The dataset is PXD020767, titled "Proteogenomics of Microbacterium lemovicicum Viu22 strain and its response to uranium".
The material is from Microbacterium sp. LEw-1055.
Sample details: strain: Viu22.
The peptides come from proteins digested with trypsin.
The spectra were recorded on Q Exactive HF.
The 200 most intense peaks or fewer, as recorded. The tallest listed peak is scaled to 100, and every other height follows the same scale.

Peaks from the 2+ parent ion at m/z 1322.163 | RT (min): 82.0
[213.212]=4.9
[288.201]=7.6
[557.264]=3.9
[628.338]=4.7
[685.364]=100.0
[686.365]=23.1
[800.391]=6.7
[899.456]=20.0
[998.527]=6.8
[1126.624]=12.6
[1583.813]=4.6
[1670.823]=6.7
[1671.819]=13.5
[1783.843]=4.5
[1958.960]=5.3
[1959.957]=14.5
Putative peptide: SLSATDVADLSGDDAVKVVDGPGGEIR 0.90
Modified residues: none; Elemental formula: C110H183N31O44; Calculated monoisotopic mass: 2642.3035 Da; Cleavages seen: 9 of 26; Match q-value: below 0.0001; Observed mass: 2642.311 Da; Residues whose order the peaks leave open: S1-L10, G12-V16, P22-E25, I26-R27
Peak identities:
  288.20 y2
  628.34 y6
  685.36 y7
  800.39 y8
  899.46 y9
  998.53 y10
  1126.62 y11
  1583.81 y16
  1670.82 y17
  1958.96 b20
  557.26 b6-H2O
  686.37 y7 iso1
  1671.82 y17 iso1